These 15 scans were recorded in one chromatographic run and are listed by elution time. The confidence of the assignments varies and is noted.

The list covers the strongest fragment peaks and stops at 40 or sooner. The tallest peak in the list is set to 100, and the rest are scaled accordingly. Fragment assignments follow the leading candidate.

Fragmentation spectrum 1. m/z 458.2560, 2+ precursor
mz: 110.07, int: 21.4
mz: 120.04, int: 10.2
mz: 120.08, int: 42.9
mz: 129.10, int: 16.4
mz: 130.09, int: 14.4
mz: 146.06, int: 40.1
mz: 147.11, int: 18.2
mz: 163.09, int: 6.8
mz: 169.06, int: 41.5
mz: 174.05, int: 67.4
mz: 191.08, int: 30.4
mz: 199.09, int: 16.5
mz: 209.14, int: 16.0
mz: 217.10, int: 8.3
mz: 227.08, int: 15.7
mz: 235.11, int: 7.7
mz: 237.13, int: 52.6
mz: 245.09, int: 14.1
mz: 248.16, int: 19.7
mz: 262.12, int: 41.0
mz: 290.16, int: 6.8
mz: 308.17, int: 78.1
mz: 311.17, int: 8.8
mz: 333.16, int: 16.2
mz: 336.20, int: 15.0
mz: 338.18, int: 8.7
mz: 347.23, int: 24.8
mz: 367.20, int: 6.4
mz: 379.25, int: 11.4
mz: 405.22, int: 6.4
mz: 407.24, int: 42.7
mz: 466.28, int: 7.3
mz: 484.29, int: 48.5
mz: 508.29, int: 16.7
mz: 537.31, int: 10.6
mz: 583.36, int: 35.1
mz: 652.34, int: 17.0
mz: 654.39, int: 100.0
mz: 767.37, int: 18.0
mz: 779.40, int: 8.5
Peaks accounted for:
- 147.11: y1 +K
- 248.16: y2 +T
- 347.23: y3 +V
- 484.29: y4 +H
- 583.36: y5 +V
- 654.39: y6 +A
- 262.12: b2 +AW(kyn)
- 333.16: b3 +A
- 129.10: y1-H2O
- 130.09: y1-NH3
- 466.28: y4-H2O
- 308.17: internal AVH
- 336.20: internal VHV
- 338.18: internal HVT
- 407.24: internal AVHV
- 110.07: Imm-H
Best hit: AW(kyn)AVHVTK (probable, 85%); or another sequence or form (outside chance, 15%)
Formula: C42H66N12O11 | Neutral mass: 914.497 Da

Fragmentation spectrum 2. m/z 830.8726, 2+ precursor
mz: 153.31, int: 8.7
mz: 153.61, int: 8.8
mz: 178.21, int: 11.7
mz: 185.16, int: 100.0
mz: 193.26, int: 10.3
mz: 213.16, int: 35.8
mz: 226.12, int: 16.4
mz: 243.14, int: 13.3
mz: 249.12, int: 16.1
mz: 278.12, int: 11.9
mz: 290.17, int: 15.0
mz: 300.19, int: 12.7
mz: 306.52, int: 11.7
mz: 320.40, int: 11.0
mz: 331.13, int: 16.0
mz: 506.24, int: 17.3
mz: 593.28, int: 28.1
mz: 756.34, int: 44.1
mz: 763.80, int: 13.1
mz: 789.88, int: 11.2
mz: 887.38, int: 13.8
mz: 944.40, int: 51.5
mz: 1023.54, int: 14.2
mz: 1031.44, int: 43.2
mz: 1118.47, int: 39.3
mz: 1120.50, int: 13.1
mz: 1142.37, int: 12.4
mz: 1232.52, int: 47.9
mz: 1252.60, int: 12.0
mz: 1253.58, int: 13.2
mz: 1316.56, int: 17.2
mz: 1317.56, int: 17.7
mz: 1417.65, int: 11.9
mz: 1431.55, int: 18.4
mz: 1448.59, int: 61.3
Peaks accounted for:
- 290.17: y2 +E(me)K
- 506.24: y4 +SE
- 593.28: y5 +S
- 756.34: y6 +Y
- 887.38: y7 +M
- 944.40: y8 +G
- 1031.44: y9 +S
- 1118.47: y10 +S
- 1232.52: y11 +N
- 1448.59: y13 +SE
- 213.16: b2 +VI
- 300.19: b3 +S
- 1431.55: y13-NH3
- 185.16: a2
- 331.13: internal SEN
Best hit: VISENSSGMYSSEE(me)K (probable, 85%); or another sequence or form (outside chance, 15%)
Formula: C68H109N17O29S | Neutral mass: 1659.731 Da

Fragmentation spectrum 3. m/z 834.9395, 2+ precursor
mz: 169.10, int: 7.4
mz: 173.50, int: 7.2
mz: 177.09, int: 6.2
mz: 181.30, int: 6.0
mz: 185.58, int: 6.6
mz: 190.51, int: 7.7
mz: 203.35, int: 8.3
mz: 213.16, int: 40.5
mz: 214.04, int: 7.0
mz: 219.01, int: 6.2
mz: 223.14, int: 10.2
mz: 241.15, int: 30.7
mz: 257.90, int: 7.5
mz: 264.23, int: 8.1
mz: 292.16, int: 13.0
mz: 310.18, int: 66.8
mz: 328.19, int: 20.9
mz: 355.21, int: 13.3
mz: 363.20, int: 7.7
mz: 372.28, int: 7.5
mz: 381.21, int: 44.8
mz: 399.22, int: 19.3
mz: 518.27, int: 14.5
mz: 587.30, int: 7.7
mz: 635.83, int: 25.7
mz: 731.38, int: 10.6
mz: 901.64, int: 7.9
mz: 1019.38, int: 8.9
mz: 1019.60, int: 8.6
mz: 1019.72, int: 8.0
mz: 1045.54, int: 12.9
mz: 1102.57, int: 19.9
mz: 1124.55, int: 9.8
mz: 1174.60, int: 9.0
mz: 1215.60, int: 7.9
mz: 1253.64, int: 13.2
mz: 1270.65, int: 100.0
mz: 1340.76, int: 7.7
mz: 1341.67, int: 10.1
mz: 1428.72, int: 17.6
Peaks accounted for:
- 355.21: y3 +AHK
- 518.27: y4 +Y
- 731.38: y6 +NV
- 1045.54: y9 +TNV
- 1102.57: y10 +G
- 587.30: y11^2+ +A
- 1270.65: y12 +P
- 635.83: y12^2+
- 1428.72: y14 +SA
- 241.15: b2 +(+26)-LT
- 328.19: b3 +S
- 399.22: b4 +A
- 1253.64: y12-NH3
- 223.14: b2-H2O
- 310.18: b3-H2O
- 381.21: b4-H2O
- 213.16: a2
- 169.10: internal AP
Best hit: (+26)-LTSAPAGTNVNVYAHK (probable, 90%)
Neutral mass: 1667.864 Da

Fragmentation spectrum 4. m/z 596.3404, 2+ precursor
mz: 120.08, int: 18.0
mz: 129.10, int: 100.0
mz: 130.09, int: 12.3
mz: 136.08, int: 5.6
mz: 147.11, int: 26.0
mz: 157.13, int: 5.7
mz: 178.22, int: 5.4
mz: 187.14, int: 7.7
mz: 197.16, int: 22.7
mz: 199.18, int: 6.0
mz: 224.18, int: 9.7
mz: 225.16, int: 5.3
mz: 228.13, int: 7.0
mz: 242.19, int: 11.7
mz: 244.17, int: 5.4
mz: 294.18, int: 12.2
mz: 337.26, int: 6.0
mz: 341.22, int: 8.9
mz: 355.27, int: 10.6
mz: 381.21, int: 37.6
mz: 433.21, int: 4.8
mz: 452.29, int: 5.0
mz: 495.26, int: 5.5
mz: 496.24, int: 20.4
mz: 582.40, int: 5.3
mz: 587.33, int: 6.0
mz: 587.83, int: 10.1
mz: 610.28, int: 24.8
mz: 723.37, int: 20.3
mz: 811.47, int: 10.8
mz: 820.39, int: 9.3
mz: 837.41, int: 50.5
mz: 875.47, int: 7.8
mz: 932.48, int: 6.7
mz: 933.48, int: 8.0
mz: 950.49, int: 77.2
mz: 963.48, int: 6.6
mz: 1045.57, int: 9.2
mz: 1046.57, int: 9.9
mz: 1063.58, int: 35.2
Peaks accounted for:
- 147.11: y1 +K
- 294.18: y2 +F
- 381.21: y3 +S
- 496.24: y4 +N(deam)
- 610.28: y5 +N
- 723.37: y6 +L
- 837.41: y7 +N
- 950.49: y8 +I
- 1063.58: y9 +L
- 242.19: b2 +KL
- 355.27: b3 +I
- 582.40: b5 +NL
- 811.47: b7 +NN(deam)
- 1045.57: b9 +SF
- 129.10: y1-H2O
- 130.09: y1-NH3
- 820.39: y7-NH3
- 932.48: y8-H2O
- 224.18: b2-H2O
- 225.16: b2-NH3
- 337.26: b3-H2O
- 452.29: b4-NH3
- 587.33: parent-H2O^2+
- 587.83: parent-NH3^2+
- 228.13: internal IN
- 341.22: internal LIN
- 120.08: Imm-F
- 1046.57: b9 isotope
Best hit: KLINLNN(deam)SFK (probable, 95%)
Formula: C54H90N14O16 | Neutral mass: 1190.666 Da

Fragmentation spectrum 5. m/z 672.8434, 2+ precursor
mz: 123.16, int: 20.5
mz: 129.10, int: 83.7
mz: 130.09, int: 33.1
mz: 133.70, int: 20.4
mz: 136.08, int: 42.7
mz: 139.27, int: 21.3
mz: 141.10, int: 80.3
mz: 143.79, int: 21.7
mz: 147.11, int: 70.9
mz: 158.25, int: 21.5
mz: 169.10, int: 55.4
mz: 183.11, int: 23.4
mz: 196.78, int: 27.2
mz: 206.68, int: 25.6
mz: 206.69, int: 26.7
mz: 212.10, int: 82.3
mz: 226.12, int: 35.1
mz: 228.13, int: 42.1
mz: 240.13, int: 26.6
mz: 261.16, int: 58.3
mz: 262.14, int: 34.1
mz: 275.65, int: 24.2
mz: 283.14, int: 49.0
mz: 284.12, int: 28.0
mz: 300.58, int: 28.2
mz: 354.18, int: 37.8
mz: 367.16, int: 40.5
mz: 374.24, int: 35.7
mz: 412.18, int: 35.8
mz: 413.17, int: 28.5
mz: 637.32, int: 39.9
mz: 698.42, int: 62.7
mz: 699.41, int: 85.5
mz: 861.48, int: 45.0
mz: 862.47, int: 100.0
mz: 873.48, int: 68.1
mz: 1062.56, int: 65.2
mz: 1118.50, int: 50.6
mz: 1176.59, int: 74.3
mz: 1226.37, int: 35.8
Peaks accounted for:
- 147.11: y1 +K
- 261.16: y2 +N
- 374.24: y3 +I
- 699.41: y6 +PN(deam)I
- 862.47: y7 +Y
- 1062.56: y9 +AE
- 1176.59: y10 +N
- 637.32: y11^2+ +P
- 169.10: b2 +AP
- 283.14: b3 +N
- 354.18: b4 +A
- 129.10: y1-H2O
- 130.09: y1-NH3
- 141.10: a2
- 212.10: internal PN
- 228.13: internal IN
- 412.18: internal PNAE
- 136.08: Imm-Y
Best hit: APNAEYPN(deam)IINK (favoured, 75%); or APNAEYPNIIN(deam)K (outside chance, 5%); or another sequence or form (outside chance, 20%)
Neutral mass: 1343.672 Da

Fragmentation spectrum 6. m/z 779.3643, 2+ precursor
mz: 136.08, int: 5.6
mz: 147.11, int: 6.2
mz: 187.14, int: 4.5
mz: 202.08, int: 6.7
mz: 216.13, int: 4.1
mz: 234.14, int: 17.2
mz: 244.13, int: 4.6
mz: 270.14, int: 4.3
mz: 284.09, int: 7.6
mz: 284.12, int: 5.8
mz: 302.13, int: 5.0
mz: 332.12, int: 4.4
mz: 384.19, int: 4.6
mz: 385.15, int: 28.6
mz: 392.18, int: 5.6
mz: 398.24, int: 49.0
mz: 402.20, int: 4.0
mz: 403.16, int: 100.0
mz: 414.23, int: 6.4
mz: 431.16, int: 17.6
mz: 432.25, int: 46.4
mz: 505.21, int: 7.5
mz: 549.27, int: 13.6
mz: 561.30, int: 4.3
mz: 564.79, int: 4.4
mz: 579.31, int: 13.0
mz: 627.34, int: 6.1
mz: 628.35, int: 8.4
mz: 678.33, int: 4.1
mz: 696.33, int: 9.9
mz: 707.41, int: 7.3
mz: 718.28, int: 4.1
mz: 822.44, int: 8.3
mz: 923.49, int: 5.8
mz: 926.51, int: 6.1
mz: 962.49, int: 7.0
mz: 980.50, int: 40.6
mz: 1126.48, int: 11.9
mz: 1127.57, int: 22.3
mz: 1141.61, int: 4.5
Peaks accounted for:
- 147.11: y1 +K
- 234.14: y2 +S
- 432.25: y4 +PT
- 579.31: y5 +F
- 707.41: y6 +K
- 822.44: y7 +D
- 923.49: y8 +T
- 980.50: y9 +G
- 1127.57: y10 +F
- 284.09: b3 +AD(-h2o)D
- 431.16: b4 +F
- 1126.48: b10
- 216.13: y2-H2O
- 414.23: y4-H2O
- 561.30: y5-H2O
- 962.49: y9-H2O
- 718.28: b7-H2O
- 403.16: a4
- 244.13: internal DK
- 402.20: internal GTDK
Best hit: AD(-h2o)DFFGTDKFPTSK (uncertain, 45%); or ADD(-h2o)FFGTDKFPTSK (uncertain, 45%)
Neutral mass: 1556.714 Da

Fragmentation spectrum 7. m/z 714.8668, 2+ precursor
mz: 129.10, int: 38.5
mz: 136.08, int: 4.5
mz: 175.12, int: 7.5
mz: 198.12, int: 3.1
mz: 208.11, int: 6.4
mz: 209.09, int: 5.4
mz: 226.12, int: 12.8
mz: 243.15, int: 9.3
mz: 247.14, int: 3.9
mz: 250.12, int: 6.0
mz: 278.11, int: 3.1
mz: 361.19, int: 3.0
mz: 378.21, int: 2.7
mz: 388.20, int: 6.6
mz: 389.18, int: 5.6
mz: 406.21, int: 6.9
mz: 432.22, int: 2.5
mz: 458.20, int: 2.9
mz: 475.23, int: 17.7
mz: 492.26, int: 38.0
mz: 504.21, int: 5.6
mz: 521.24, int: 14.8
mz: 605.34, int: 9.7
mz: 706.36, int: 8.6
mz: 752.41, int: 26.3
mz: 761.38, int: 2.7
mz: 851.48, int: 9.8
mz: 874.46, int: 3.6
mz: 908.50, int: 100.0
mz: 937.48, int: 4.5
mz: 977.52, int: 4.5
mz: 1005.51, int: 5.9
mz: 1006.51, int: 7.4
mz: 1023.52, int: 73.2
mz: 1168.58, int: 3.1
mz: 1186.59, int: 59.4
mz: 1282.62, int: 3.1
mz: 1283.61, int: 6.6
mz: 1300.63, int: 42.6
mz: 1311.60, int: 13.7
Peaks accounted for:
- 175.12: y1 +R
- 492.26: y4 +PGY
- 605.34: y5 +L
- 752.41: y6 +F
- 851.48: y7 +V
- 908.50: y8 +G
- 1023.52: y9 +N(deam)
- 1186.59: y10 +Y
- 1300.63: y11 +N
- 243.15: b2 +KN
- 406.21: b3 +Y
- 521.24: b4 +N(deam)
- 937.48: b8
- 475.23: y4-NH3
- 1006.51: y9-NH3
- 1283.61: y11-NH3
- 226.12: b2-NH3
- 388.20: b3-H2O
- 389.18: b3-NH3
- 504.21: b4-NH3
- 378.21: a3
- 706.36: parent-NH3^2+
- 247.14: internal VF
- 250.12: internal NY-CO
- 278.11: internal NY
- 136.08: Imm-Y
Best hit: KNYN(deam)GVFLPGYR (secure, 99%)
Formula: C67H97N17O18 | Neutral mass: 1427.719 Da

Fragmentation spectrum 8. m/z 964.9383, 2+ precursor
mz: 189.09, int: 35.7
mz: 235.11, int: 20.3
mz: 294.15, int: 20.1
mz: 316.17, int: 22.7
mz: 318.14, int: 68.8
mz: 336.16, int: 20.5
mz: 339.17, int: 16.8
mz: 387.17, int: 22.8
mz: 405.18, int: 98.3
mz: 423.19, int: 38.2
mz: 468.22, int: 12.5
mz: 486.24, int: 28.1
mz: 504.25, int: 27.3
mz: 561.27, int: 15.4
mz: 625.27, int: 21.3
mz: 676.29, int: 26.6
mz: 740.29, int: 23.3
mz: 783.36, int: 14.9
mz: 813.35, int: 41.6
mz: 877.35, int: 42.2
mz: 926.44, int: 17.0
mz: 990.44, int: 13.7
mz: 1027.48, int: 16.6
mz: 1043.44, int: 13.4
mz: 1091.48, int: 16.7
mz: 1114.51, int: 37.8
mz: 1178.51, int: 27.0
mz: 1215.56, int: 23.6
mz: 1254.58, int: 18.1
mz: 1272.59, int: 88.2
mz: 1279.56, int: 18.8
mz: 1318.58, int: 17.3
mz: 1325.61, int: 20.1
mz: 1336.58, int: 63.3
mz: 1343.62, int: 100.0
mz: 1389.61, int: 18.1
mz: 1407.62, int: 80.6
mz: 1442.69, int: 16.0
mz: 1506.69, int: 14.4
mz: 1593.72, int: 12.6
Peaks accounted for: none
Best hit: unknown
Neutral mass: 1927.862 Da

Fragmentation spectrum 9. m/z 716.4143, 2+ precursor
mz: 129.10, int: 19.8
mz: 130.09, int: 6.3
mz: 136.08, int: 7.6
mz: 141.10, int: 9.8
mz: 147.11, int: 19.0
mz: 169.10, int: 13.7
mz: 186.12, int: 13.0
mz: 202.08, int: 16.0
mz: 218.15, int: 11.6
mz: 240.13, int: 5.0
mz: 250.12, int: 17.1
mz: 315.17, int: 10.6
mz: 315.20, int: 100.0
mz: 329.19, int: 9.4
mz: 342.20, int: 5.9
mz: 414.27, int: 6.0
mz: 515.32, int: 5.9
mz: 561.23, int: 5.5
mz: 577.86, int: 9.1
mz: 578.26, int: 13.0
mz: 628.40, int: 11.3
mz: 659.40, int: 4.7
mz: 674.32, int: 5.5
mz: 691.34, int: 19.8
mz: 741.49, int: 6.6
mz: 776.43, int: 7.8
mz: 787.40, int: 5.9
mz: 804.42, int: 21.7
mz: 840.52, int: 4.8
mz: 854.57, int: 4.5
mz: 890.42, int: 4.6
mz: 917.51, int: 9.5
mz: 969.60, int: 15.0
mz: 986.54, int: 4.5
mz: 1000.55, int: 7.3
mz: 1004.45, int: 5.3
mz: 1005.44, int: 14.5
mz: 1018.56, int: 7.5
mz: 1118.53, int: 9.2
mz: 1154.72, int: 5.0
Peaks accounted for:
- 147.11: y1 +K
- 218.15: y2 +A
- 315.20: y3 +P
- 414.27: y4 +V
- 515.32: y5 +T
- 628.40: y6 +I
- 741.49: y7 +I
- 854.57: y8 +L
- 969.60: y9 +D
- 1154.72: y10 +K(cam)
- 577.86: y10^2+
- 659.40: y11^2+ +Y
- 578.26: b4
- 691.34: b5 +L
- 804.42: b6 +I
- 917.51: b7 +I
- 1018.56: b8 +T
- 129.10: y1-H2O
- 130.09: y1-NH3
- 561.23: b4-NH3
- 674.32: b5-NH3
- 787.40: b6-NH3
- 1000.55: b8-H2O
- 250.12: a2
- 776.43: a6
- 141.10: internal PA-CO
- 169.10: internal PA
- 342.20: internal DLI
- 136.08: Imm-Y
Best hit: NYK(cam)DLIITVPAK (favoured, 75%); or another sequence or form (outside chance, 25%)
Neutral mass: 1430.814 Da

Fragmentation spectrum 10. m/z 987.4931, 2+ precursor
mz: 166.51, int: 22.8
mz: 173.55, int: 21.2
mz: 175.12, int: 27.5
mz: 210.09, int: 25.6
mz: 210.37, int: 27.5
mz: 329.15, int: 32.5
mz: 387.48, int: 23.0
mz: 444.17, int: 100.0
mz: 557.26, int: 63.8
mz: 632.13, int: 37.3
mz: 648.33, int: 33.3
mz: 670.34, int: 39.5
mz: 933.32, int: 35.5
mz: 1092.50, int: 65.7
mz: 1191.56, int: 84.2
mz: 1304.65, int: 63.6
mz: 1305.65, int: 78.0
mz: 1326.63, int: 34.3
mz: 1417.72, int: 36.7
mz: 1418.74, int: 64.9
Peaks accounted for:
- 175.12: y1 +R
- 648.33: y5
- 1092.50: y9
- 1191.56: y10 +V
- 1304.65: y11 +L
- 1417.72: y12 +I
- 329.15: b3 +(+26)-NST
- 444.17: b4 +D
- 557.26: b5 +I
- 670.34: b6 +I
- 210.09: b2-H2O
- 1305.65: y11 isotope
Best hit: (+26)-NSTDIILVNTNDKTEDR (probable, 85%); or another sequence or form (outside chance, 15%)
Neutral mass: 1972.972 Da

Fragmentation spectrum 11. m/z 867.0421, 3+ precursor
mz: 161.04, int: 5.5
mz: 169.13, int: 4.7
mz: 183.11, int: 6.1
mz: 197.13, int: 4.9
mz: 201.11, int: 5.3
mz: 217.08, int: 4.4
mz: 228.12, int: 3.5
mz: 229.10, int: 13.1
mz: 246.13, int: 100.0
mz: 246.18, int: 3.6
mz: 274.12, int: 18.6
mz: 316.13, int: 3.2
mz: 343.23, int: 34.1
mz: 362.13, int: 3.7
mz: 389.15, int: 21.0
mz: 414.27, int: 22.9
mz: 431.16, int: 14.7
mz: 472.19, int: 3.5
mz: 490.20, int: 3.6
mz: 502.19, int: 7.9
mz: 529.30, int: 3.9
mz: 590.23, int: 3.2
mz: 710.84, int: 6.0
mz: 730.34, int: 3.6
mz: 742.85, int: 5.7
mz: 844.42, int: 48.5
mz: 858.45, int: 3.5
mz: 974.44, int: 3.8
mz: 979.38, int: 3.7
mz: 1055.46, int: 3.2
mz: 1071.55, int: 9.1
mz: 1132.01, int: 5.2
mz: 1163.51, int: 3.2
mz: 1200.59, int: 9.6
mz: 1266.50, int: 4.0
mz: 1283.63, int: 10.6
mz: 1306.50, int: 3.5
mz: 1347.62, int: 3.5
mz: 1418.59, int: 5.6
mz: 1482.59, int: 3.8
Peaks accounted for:
- 246.18: y2 +VK
- 343.23: y3 +P
- 414.27: y4 +A
- 529.30: y5 +D
- 844.42: y7 +PW(diox)
- 1071.55: y10 +GGI
- 1200.59: y11 +E
- 1347.62: y12 +M(ox)
- 742.85: y13^2+ +H
- 1055.46: y18^2+
- 1163.51: y20^2+ +DT
- 274.12: b2 +C(cam)L
- 389.15: b3 +D
- 490.20: b4 +T
- 730.34: y6-NH3
- 1283.63: y12-CH4SO
- 710.84: y13-CH4SO^2+
- 472.19: b4-H2O
- 246.13: a2
- 169.13: internal PV-CO
- 197.13: internal PV
- 217.08: internal DT
- 316.13: internal PW(diox)
- 431.16: internal PW(diox)D
- 502.19: internal PW(diox)DA
Best hit: C(cam)LDTYADFEHM(ox)EGGIPW(diox)DAPVK (probable, 90%)
Formula: C114H163N27O39S2 | Neutral mass: 2598.104 Da

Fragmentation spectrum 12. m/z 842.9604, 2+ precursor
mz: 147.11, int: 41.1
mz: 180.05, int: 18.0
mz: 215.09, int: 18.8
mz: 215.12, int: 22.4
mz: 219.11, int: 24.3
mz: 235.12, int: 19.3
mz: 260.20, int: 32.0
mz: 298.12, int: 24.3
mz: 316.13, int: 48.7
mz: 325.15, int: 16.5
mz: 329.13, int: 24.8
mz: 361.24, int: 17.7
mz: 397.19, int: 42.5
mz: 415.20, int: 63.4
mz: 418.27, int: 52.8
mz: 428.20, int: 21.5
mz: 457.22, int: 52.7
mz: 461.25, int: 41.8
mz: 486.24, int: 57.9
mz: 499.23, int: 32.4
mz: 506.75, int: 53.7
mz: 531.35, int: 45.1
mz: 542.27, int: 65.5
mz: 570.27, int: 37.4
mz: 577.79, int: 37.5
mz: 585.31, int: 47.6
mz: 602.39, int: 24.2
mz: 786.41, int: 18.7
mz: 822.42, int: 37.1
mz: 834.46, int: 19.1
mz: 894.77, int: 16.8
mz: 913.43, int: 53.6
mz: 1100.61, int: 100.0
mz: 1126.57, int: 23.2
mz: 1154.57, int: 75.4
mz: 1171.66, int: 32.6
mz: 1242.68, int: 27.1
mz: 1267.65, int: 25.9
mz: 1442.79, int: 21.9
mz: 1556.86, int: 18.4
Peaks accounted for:
- 147.11: y1 +K
- 260.20: y2 +I
- 361.24: y3 +T
- 418.27: y4 +G
- 531.35: y5 +I
- 602.39: y6 +A
- 1100.61: y11
- 1171.66: y12 +A
- 1242.68: y13 +A
- 585.31: b6
- 913.43: b9 +PAC(cam)
- 1154.57: b12 +VAA
- 1267.65: b13 +I
- 329.13: internal PAC(cam)
- 428.20: internal PAC(cam)V
- 499.23: internal PAC(cam)VA
- 570.27: internal PAC(cam)VAA
Best hit: M(ox)IT(-h2o)VAAPAC(cam)VAAIGTIK (favoured, 80%); or another sequence or form (outside chance, 20%)
Neutral mass: 1683.906 Da

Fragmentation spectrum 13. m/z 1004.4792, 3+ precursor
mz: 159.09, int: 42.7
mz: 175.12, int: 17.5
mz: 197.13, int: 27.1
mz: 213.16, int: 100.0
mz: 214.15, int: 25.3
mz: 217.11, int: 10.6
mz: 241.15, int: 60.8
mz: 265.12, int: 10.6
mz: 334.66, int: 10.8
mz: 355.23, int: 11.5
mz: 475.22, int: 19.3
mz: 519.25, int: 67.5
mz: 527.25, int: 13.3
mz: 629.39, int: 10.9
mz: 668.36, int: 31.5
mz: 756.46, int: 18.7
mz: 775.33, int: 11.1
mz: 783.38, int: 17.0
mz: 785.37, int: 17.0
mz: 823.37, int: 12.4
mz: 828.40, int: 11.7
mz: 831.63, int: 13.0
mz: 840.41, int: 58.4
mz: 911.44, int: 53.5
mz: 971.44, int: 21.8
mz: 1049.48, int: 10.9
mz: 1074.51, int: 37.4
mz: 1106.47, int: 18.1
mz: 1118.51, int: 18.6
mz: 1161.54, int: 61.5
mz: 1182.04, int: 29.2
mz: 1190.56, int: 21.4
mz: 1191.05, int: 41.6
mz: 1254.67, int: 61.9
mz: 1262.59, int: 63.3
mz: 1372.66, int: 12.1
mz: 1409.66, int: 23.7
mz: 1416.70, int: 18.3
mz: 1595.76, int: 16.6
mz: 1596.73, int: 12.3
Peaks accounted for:
- 175.12: y1 +R
- 668.36: y5
- 783.38: y6 +D
- 840.41: y7 +G
- 911.44: y8 +A
- 1074.51: y9 +Y
- 1161.54: y10 +S
- 1262.59: y11 +T
- 1409.66: y12 +F
- 1190.56: y20^2+
- 241.15: b2 +(+26)-TL
- 519.25: b4 +YD
- 1416.70: b12
- 1182.04: y20-NH3^2+
- 213.16: a2
- 197.13: internal PV
- 159.09: Imm-W
- 1191.05: y20^2+ isotope
Best hit: (+26)-TLYDIPVKDTEDWFTSYAGDNNHKR (probable, 85%); or another sequence or form (outside chance, 15%)
Neutral mass: 3010.416 Da

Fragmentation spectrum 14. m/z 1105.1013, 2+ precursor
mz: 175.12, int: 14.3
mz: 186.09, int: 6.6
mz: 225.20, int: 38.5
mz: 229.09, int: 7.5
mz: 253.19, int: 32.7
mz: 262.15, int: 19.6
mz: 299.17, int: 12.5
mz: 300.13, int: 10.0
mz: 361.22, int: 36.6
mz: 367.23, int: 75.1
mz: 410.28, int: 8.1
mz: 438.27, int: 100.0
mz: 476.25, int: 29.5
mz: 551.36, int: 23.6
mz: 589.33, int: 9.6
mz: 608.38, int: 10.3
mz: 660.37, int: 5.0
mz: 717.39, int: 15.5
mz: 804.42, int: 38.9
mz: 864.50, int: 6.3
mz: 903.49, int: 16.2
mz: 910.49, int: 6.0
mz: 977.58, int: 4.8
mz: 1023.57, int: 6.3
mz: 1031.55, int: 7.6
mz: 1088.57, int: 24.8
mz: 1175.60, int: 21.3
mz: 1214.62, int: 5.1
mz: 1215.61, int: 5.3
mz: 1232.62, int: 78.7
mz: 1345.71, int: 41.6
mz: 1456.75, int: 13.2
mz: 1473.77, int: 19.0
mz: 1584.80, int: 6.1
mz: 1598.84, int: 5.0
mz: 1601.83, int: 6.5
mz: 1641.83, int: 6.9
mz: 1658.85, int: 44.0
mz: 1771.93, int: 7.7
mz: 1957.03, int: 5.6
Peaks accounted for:
- 175.12: y1 +R
- 262.15: y2 +S
- 361.22: y3 +V
- 476.25: y4 +D
- 589.33: y5 +I
- 660.37: y6 +A
- 717.39: y7 +G
- 804.42: y8 +S
- 903.49: y9 +V
- 1031.55: y10 +Q
- 1088.57: y11 +G
- 1175.60: y12 +S
- 1232.62: y13 +G
- 1345.71: y14 +L
- 1473.77: y15 +Q
- 1601.83: y16 +Q
- 1658.85: y17 +G
- 1771.93: y18 +L
- 1957.03: y20 +NA
- 253.19: b2 +(+26)-II
- 367.23: b3 +N
- 438.27: b4 +A
- 551.36: b5 +L
- 608.38: b6 +G
- 864.50: b8 +QQ
- 977.58: b9 +L
- 1214.62: y13-H2O
- 1456.75: y15-NH3
- 1584.80: y16-NH3
- 1641.83: y17-NH3
- 225.20: a2
- 410.28: a4
- 186.09: internal NA
- 299.17: internal INA
- 1215.61: y13-H2O isotope
Best hit: (+26)-IINALGQQLGSGQVSGAIDVSR (probable, 85%); or another sequence or form (outside chance, 15%)
Neutral mass: 2208.188 Da

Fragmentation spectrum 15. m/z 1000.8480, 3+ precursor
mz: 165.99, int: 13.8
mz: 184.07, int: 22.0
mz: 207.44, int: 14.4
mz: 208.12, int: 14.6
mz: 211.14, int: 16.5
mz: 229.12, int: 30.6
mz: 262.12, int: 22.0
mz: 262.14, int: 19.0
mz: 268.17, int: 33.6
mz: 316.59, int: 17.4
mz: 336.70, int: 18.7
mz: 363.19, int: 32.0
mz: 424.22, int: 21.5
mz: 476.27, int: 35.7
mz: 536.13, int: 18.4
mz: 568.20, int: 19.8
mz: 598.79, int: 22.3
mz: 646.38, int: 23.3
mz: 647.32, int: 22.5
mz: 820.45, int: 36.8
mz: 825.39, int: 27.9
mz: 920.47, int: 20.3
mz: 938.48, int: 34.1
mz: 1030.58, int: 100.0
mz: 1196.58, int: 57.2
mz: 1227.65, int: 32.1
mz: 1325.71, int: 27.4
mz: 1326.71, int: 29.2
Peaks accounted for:
- 262.14: y2 +DK
- 363.19: y3 +T
- 476.27: y4 +L
- 646.38: y6 +GL
- 820.45: y8 +SS
- 1030.58: y10 +PL
- 825.39: b7
- 938.48: b8 +L
- 1196.58: b11 +GSN
- 598.79: b11^2+
- 647.32: b12^2+ +P
- 1227.65: y12-CH4SO
- 920.47: b8-H2O
- 229.12: a2
- 211.14: internal PL
- 262.12: internal FN
- 268.17: internal PAV
Best hit: (ac)-DVDKDPLLGSNPAVVFNM(ox)PLSSGLLTDK (outside chance, 30%); or another sequence or form (favoured, 70%)
Neutral mass: 2999.522 Da

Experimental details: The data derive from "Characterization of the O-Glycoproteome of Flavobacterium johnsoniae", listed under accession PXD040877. Species sampled: Flavobacterium johnsoniae UW101. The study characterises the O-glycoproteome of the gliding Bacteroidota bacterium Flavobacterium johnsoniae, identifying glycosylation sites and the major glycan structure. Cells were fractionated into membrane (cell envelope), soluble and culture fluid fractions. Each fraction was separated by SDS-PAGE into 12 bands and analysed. The sample: strain: UW101; extract: SDS-PAGE gel bands, trypsin digest. The digest was prepared with trypsin. The spectra were recorded on Orbitrap Fusion Lumos.